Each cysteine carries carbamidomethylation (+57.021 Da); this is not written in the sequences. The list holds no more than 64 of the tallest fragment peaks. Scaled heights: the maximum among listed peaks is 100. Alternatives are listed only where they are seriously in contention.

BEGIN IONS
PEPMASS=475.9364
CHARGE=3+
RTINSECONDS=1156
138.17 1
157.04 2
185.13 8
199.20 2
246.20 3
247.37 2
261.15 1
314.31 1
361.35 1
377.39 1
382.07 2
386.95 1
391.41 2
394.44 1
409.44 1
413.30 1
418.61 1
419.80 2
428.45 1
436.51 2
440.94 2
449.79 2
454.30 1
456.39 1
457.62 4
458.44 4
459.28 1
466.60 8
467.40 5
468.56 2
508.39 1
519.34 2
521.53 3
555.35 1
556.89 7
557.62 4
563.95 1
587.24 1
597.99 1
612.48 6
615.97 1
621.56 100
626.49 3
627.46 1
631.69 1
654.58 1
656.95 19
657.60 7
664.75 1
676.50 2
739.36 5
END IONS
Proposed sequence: IAEAAVVGKPDEVK
Posterior probability: 99%
Calculated mass: 1424.7875 Da
Mass error: -0.1 ppm
Explained intensity: 63%
Peak identities:
246.20,y2
436.51,y8 2+
521.53,y10 2+
556.89,y11 2+
621.56,y12 2+
656.95,y13 2+
185.13,b2
612.48,y12-H2O 2+
157.04,a2

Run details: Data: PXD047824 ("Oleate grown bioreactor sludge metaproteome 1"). Experimental condition: organism: bioreactor sludge microbial community; material: anaerobic bioreactor sludge; treatment: oleate (C18:1); medium: oleate; extract: SDS-PAGE gel fraction, trypsin digest; method: nanoLC-MS/MS, LTQ-Orbitrap. Digestion enzyme: trypsin. For these spectra the fragmentation method was CID. Fragment tolerance: 0.5 m/z.